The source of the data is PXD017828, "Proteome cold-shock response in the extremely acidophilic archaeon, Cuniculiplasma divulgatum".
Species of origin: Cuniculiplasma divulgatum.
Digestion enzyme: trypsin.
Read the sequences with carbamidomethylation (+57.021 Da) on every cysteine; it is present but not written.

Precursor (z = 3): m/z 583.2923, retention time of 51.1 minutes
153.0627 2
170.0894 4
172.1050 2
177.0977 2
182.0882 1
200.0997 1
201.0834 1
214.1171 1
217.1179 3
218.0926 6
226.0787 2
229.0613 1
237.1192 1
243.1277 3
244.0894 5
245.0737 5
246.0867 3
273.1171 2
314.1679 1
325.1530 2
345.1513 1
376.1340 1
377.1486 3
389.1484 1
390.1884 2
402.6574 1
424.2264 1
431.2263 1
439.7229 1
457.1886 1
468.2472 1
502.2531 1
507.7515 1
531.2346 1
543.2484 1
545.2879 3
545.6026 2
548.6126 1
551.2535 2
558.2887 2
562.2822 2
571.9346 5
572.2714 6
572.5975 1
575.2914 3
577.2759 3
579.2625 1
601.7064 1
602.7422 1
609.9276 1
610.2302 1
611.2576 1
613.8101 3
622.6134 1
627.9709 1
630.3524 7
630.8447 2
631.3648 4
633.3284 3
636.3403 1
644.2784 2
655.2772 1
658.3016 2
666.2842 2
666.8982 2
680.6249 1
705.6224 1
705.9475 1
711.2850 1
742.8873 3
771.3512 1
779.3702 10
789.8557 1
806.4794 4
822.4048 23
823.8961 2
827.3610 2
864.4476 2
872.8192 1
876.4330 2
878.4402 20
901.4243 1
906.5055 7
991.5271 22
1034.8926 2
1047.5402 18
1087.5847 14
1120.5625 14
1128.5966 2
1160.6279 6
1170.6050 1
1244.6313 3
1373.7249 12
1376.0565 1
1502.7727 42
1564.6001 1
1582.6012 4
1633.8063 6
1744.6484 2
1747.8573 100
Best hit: NMENVIAESEKENLK
How sure: 98%
Modifications: none
Chemical formula: C72H122N20O28S
Theoretical neutral mass: 1746.8458 Da
Mass error: +5.3 ppm
Share of listed intensity explained: 45%
Bond coverage: 8 of 14
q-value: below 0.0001
Neutral mass: 1746.855 Da
Stretches of unproven order: A7-E8, S9-E10, K11-K15
Ion assignments: 218.0926 (a2), 229.0613 (b2-NH3), 246.0867 (b2), 424.2264 (y7^2), 577.2759 (p-H2O^3), 630.3524 (y11^2), 631.3648 (y5), 742.8873 (y13-H2O^2), 901.4243 (b8), 1047.5402 (y9), 1160.6279 (y10), 1373.7249 (y12), 1502.7727 (y13), 1633.8063 (y14), 1747.8573 (p)